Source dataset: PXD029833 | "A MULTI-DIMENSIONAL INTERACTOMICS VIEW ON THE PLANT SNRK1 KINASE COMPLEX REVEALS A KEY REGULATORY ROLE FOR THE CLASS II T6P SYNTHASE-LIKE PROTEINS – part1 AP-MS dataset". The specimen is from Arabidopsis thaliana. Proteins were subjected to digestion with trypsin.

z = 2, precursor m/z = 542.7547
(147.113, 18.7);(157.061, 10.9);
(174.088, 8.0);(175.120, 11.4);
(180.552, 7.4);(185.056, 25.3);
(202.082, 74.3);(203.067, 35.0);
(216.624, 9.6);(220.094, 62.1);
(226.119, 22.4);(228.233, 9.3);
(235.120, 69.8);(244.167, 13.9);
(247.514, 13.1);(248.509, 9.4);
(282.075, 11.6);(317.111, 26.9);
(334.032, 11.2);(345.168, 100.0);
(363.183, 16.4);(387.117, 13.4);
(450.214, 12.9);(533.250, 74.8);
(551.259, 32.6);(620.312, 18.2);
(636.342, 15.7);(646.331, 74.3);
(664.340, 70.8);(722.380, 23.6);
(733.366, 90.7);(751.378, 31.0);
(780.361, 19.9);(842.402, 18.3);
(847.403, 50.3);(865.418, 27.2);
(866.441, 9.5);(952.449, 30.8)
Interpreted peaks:
y2 +SN	220.094
b2 +HP	235.120
b3 +Q	363.183
b4 +S	450.214
b5 +T	551.259
b6 +L	664.340
b7 +S	751.378
b8 +N	865.418
b9 +S	952.449
y2-H2O	202.082
y2-NH3	203.067
y3-NH3	317.111
b3-H2O	345.168
b5-H2O	533.250
b6-H2O	646.331
b7-H2O	733.366
b8-H2O	847.403
PQ internal	226.119
Top candidate: HPQSTLSNSN
Est. probability: 0.99
Modified residues: none
Calculated monoisotopic mass: 1083.4945 Da
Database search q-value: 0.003
Neutral mass: 1083.495 Da
Stretches of unproven order: H1-P2